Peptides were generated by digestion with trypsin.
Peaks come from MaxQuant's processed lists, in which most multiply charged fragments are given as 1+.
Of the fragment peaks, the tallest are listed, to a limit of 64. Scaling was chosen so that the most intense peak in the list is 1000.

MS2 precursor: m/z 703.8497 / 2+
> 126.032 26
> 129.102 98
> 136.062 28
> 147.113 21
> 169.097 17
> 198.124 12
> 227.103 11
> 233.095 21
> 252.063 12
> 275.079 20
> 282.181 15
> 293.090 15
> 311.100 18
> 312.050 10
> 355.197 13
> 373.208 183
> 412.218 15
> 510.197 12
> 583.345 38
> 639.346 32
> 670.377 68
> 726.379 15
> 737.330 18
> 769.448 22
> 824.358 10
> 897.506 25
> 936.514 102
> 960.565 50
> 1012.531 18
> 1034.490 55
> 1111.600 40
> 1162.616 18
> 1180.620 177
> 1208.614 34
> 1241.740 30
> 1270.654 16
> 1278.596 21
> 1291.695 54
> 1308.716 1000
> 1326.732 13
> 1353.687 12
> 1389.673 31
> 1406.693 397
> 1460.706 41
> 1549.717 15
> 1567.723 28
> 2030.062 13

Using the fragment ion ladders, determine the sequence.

The precursor at m/z 703.8497 with charge 2+ has a neutral mass of 1405.685 Da.

y ions in order from the C-terminus, measured from water plus a proton (19.018):
y1 147.113: +128.095 = K
y3 373.208: +226.095 = a gap consistent with E + P
y5 583.345: +210.137 = a gap consistent with L/I + P
y6 670.377: +87.032 = S
y7 769.448: +99.071 = V
y8 897.506: +128.058 = Q
y9 1012.531: +115.025 = D
y10 1111.600: +99.069 = V
y11 1278.596: +166.996 = S(+79.97)
From the final y ion to the whole peptide (MH+): 128.10 = K

The b ladder begins at 1.007 (a proton) and is read from the N-terminus:
b? 510.197: +509.190 = an unassigned stretch
b? 737.330: +227.133 = a gap consistent with A + R, or L/I + N, or Q + V
b? 824.358: +87.028 = S
b? 1034.490: +210.132 = a gap consistent with L/I + P
The last b ion falls 354.19 short of MH+ minus water, which corresponds to an unassigned stretch

From these steps alone: KS[Phospho]VDQVS[gap 210.132][gap 226.095]K.

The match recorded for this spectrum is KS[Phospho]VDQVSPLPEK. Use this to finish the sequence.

PL weighs 210.137, for the gap of 210.132.
PE weighs 226.095, for the gap of 226.095.
The peptide's calculated mass is 1405.685 Da.

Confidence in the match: firm
Labelled peaks: 1406.693: precursor; 373.208: y3; 1180.620: y11-H3PO4; 936.514: b9-H3PO4; 129.102: y1-H2O; 670.377: y6; 1034.490: b9; 1111.600: y10; 583.345: y5; 639.346: b6-H3PO4; 897.506: y8; 769.448: y7; 1278.596: y11; 147.113: y1; 1162.616: b11-H3PO4; 1012.531: y9; 737.330: b6; 726.379: b7-H3PO4; 412.218: b4-H3PO4; 355.197: y3-H2O; 198.124: b2-H3PO4; 510.197: b4; 824.358: b7